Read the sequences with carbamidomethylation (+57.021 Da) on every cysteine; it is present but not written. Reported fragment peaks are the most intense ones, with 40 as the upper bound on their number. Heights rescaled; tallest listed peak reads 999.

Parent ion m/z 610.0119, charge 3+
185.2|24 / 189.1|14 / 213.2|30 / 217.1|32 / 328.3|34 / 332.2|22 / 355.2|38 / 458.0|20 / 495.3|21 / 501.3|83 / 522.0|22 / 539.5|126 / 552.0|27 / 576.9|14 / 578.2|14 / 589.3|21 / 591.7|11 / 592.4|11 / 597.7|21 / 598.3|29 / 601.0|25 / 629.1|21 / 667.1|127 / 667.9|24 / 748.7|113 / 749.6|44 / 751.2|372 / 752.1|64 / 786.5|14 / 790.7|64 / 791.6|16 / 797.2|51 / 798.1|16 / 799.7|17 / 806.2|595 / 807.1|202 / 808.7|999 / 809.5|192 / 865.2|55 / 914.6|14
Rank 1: VIDPFTIKPIDAETIR - near certain
Mods: none
Precursor mass error: -0.2 ppm
Matched intensity: 49%
Backbone bonds with an ion: 6 of 15
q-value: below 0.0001
Neutral mass: 1827.014 Da
Order taken from the database: P4-F5, T6-I7, K8-D11, A12-R16
Marked peaks:
185.2|24 a2 / 189.1|14 unknown / 213.2|30 b2 / 217.1|32 unknown / 328.3|34 b3 / 332.2|22 unknown / 355.2|38 unknown / 458.0|20 unknown / 495.3|21 unknown / 501.3|83 y4-NH3 or y13^3 / 522.0|22 y9^2 / 539.5|126 y14^3 / 552.0|27 unknown / 576.9|14 unknown / 578.2|14 unknown / 589.3|21 y5 / 591.7|11 unknown / 592.4|11 unknown / 597.7|21 unknown / 598.3|29 unknown / 601.0|25 unknown / 629.1|21 y11^2 / 667.1|127 unknown / 667.9|24 unknown / 748.7|113 unknown / 749.6|44 unknown / 751.2|372 y13^2 / 752.1|64 unknown / 786.5|14 b7 / 790.7|64 unknown / 791.6|16 unknown / 797.2|51 unknown / 798.1|16 unknown / 799.7|17 unknown / 806.2|595 unknown / 807.1|202 unknown / 808.7|999 y14^2 / 809.5|192 unknown / 865.2|55 y15^2 / 914.6|14 unknown

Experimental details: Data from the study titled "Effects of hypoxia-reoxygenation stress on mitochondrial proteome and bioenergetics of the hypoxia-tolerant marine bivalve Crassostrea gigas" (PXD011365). Sampled organism(s): Magallana gigas. Conditions of this sample: material: gill mitochondria; extract: phosphoprotein-enriched mitochondrial proteins. Protein cleavage by trypsin. The fragment scans are low resolution (about ±0.5 m/z).